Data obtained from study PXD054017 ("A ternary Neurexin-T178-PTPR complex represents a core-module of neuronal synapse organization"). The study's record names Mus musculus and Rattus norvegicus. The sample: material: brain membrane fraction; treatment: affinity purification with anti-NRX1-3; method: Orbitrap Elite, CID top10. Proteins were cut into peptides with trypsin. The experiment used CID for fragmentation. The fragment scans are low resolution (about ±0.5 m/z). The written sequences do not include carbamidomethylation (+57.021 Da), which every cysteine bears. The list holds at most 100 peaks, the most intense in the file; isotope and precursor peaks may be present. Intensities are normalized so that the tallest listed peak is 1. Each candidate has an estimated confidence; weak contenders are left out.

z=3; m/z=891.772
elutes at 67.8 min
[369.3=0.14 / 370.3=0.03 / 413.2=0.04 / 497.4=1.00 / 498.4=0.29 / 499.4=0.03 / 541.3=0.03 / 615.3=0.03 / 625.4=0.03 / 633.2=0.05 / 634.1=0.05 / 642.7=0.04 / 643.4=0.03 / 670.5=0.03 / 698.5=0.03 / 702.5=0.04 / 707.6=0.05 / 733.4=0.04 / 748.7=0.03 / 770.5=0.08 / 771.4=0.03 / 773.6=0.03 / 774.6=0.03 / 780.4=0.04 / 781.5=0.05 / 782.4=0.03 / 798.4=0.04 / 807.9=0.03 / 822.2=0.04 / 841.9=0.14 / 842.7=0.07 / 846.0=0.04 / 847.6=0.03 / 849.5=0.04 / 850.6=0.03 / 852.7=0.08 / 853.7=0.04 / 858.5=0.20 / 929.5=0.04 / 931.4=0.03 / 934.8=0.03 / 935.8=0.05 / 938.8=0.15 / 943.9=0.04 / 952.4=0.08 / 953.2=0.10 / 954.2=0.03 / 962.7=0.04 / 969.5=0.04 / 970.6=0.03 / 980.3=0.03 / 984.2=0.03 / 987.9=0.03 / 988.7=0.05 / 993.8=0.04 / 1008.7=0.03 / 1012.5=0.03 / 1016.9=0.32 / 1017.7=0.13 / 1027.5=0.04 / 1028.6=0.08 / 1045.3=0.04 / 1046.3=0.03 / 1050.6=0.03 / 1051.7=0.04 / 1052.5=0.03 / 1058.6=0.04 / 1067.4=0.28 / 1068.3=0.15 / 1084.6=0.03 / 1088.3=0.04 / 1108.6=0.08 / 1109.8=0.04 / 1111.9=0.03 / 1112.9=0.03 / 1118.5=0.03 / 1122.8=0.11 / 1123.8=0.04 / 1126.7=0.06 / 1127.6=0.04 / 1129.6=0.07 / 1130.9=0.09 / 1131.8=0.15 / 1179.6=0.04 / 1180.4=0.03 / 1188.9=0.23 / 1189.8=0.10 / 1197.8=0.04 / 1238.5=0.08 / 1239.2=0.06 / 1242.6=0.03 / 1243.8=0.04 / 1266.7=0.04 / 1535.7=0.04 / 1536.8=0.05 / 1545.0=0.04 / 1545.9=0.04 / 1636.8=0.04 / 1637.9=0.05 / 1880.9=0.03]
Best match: TPVDQTGVS[Formyl]GGVASFICQATGDPRPK (high)
Share of listed intensity explained: 50%
Bond coverage: 15 of 25
Order not shown by the fragments: G7-V8, S9-G11, S14-F15, Q18-A19, T20-D22, P23-K26
Peak assignments: b4 = 413.2, y4 = 497.4, y4 isotope = 498.4, b5 = 541.3, b6-NH3 = 625.4, y7 = 770.5, y7 isotope = 771.4, b8-H2O = 780.4, b8-NH3 = 781.5, b8-NH3 isotope = 782.4, b8 = 798.4, y25+++ = 858.5, y18++ = 938.8, y9 = 969.5, y20++ = 1016.9, b11 = 1027.5, y21++ = 1067.4, b12-H2O = 1108.6, b12-H2O isotope = 1109.8, b12 = 1126.7, b12 isotope = 1127.6, y10 = 1129.6, y22++ = 1130.9, y23++ = 1188.9, b13 = 1197.8, y24++ = 1238.5, y11 = 1242.6, b16 = 1545.0, b16 isotope = 1545.9